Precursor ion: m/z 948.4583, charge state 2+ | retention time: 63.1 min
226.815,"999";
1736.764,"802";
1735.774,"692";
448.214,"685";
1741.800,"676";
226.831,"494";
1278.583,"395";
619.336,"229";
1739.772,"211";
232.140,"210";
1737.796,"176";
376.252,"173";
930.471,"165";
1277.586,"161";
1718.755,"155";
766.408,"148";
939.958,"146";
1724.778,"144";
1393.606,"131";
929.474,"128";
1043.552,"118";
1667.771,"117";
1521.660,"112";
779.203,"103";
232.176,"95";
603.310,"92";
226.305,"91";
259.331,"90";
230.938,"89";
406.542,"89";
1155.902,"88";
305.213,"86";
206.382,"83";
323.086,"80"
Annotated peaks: {"232.140": "y(2) +GR", "448.214": "y(4) +SE", "1277.586": "y(10)", "376.252": "b(1) +(tmtpro)-A", "619.336": "b(3) +QD", "766.408": "b(4) +F", "929.474": "b(5) +Y", "305.213": "tag ion"}
Match: (tmtpro)-AQDFYLYQDSEGR
Confidence in the match: near certain, 99%
Modified residues: a TMTpro tag on the N-terminus; Elemental formula: C78[13C]7H123N19[15N]2O28; Theoretical neutral mass: 1894.9022 Da; Precursor error: -0.1 ppm; Cleavages seen: 6 of 12; Protein match: Uncharacterized protein (Bd3010, Q6MIY4); Location: 71-83; Species: Bdellovibrio bacteriovorus; Measured neutral mass: 1894.902 Da; Residues the ladder does not order: Q2-D3, L6-D9, S10-E11, G12-R13

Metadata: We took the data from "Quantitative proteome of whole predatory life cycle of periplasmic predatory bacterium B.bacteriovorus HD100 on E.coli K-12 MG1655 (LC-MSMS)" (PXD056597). The analysed material came from Bdellovibrio bacteriovorus HD100. Sample details: strain: HD100 and K-12 MG1655; material: cell pellet; genotype: wild type; medium: Ca/HEPES buffer. Proteins were subjected to digestion with trypsin. Measurements were performed with Orbitrap Fusion Lumos as the instrument.